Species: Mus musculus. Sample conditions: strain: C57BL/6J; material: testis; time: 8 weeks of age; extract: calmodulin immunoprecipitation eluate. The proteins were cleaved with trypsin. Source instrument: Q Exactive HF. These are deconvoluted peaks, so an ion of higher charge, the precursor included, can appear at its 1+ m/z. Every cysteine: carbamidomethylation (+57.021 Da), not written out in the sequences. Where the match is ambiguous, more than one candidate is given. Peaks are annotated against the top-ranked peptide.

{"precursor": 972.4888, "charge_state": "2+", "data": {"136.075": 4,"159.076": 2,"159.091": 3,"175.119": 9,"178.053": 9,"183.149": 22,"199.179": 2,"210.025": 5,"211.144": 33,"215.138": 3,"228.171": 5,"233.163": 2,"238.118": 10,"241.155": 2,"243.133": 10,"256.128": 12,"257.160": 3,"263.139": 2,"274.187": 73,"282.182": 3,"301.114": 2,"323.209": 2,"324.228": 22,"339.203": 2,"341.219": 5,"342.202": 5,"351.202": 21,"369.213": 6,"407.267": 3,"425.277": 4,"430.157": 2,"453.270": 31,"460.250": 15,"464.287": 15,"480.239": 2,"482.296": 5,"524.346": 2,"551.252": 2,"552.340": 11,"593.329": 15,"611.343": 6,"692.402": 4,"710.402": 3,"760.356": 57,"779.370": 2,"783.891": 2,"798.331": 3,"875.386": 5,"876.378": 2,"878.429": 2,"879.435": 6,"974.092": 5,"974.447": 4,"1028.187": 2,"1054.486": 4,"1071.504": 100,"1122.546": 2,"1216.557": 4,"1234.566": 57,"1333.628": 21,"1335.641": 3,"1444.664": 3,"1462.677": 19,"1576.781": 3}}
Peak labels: 175.119 is y1 +R, 274.187 is y2 +V, 460.250 is y4 +AD, 760.356 is y7 +GQD, 875.386 is y8 +D, 974.447 is y9 +V, 1071.504 is y10 +P, 1234.566 is y11 +Y, 1333.628 is y12 +V, 1462.677 is y13 +E, 159.076 is b2 +SA, 256.128 is b3 +P, 369.213 is b4 +L, 482.296 is b5 +L, 611.343 is b6 +E, 710.402 is b7 +V, 257.160 is y2-NH3, 1054.486 is y10-NH3, 1216.557 is y11-H2O, 1444.664 is y13-H2O, 779.370 is y14-H2O^2, 238.118 is b3-H2O, 351.202 is b4-H2O, 464.287 is b5-H2O, 593.329 is b6-H2O, 692.402 is b7-H2O, 341.219 is a4, 183.149 is int. PL-CO, 211.144 is int. PL, 215.138 is int. LE-CO, 243.133 is int. LE, 263.139 is int. VY, 282.182 is int. APL, 301.114 is int. DGQ, 324.228 is int. PLL, 342.202 is int. LEV, 430.157 is int. QDAD, 453.270 is int. PLLE, 552.340 is int. PLLEV, 136.075 is imm(Y)
Proposed peptide: SAPLLEVYPVDGQDADVR
Chance of being right: 0.99
Could also be: none in contention
PTMs: none
Mass error: -0.3 ppm
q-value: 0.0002
Specificity: one end was not made by the enzyme
Order taken from the database: S1-A2, G12-D14, A15-D16